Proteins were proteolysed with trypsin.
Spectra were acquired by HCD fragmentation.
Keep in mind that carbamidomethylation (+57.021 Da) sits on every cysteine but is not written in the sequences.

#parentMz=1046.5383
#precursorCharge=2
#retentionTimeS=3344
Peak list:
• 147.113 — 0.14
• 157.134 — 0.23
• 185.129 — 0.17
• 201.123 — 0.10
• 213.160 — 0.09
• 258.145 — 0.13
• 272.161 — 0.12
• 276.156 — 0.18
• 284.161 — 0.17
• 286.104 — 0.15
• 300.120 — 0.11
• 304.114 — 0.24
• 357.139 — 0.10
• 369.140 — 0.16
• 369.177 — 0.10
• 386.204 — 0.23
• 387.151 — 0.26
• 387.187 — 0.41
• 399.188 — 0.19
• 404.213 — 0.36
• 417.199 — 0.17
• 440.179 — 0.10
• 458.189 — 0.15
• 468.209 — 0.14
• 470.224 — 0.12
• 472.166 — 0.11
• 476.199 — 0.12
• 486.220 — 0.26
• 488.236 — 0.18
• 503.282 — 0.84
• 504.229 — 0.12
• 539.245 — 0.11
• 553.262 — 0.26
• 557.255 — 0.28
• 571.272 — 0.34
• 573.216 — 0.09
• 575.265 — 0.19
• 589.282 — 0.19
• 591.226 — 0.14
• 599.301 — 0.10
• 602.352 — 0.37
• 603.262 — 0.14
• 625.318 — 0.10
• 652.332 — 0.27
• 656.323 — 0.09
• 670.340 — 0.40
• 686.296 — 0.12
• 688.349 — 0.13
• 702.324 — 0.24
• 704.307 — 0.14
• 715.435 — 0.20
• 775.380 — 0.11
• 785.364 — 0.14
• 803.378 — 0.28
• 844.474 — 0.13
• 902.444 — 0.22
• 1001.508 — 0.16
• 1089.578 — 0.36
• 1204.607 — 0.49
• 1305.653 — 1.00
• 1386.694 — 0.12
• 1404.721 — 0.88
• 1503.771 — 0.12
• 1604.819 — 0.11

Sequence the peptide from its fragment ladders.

At charge 2+, a precursor m/z of 1046.5383 gives a neutral mass of 2091.062 Da.

For the y series, read from the C-terminus and start from water plus a proton (19.018):
y1 147.113: +128.095 = K
y2 276.156: +129.043 = E
y3 404.213: +128.057 = Q
y4 503.282: +99.069 = V
y5 602.352: +99.070 = V
y6 715.435: +113.083 = L/I
y7 844.474: +129.039 = E
y ion 1089.578: +245.104 = an unresolved gap
y ion 1204.607: +115.029 = tentatively D
y ion 1305.653: +101.046 = T
y ion 1404.721: +99.068 = V
From: last y ion; to: whole peptide (MH+); difference: 687.35 = an unresolved gap

Reading from the N-terminal end, the b series starts at a proton (1.007):
b2 185.129: +184.122 = a gap that could be A + L/I
b3 272.161: +87.032 = S
b4 387.187: +115.026 = D
b5 488.236: +101.049 = T
b6 589.282: +101.046 = T
b7 688.349: +99.067 = V

Together the steps give <184.122>SDTTVVT<115.029><245.104>ELVVQEK, with each open stretch written as its mass. Read L as L or I.

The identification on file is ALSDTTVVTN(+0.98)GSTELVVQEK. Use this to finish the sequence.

The gap of 184.122 is AL, calculated 184.121.
The gap of 115.029 is N(+0.98), calculated 115.027.
The gap of 245.104 is GST, calculated 245.101.
Peptide mass: 2091.058 Da (calculated).

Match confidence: very strong, 99%
Assigned peaks: 147.113 is y1; 157.134 is a2; 185.129 is b2; 201.123 is int. LS; 213.160 is int. LV; 258.145 is y2-H2O; 272.161 is b3; 276.156 is y2; 286.104 is int. SDT-H2O; 304.114 is int. SDT; 369.177 is b4-H2O; 386.204 is y3-H2O; 387.187 is b4; 404.213 is y3; 417.199 is int. LSDT; 470.224 is b5-H2O; 488.236 is b5; 503.282 is y4; 571.272 is b6-H2O; 589.282 is b6; 602.352 is y5; 670.340 is b7-H2O; 688.349 is b7; 715.435 is y6; 844.474 is y7; 902.444 is y17-NH3^2; 1089.578 is y10; 1204.607 is y11; 1305.653 is y12; 1404.721 is y13